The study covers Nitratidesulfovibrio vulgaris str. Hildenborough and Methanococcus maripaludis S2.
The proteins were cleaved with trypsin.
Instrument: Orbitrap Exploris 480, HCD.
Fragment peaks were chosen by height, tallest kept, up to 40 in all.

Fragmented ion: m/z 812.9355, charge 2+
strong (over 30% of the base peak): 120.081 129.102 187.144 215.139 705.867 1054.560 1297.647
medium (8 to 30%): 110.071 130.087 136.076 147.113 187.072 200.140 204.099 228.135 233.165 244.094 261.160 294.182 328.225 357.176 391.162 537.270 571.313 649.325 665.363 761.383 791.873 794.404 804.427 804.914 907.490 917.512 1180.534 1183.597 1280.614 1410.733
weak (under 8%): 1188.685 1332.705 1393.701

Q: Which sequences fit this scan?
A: TIINEFLEKNEFK
Match probability: 0.99

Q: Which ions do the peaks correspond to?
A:
- 120.08: immonium F
- 129.10: y1-H2O
- 130.09: y1-NH3
- 147.11: y1
- 187.14: a2
- 200.14: internal IN-CO
- 215.14: b2
- 228.14: internal IN
- 233.17: internal FL-CO
- 244.09: internal NE
- 261.16: internal FL
- 294.18: y2
- 328.23: b3
- 357.18: internal INE
- 391.16: internal NEF
- 537.27: y4
- 571.31: b5
- 649.33: y10²⁺
- 665.36: y5
- 705.87: y11²⁺
- 794.40: y6
- 804.43: precursor-NH3²⁺
- 907.49: y7
- 1054.56: y8
- 1183.60: y9
- 1280.61: y10-NH3
- 1297.65: y10
- 1393.70: y11-NH3
- 1410.73: y11

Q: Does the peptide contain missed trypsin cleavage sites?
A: 1 skipped, after K9.

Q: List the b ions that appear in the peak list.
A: b2, b3 and b5.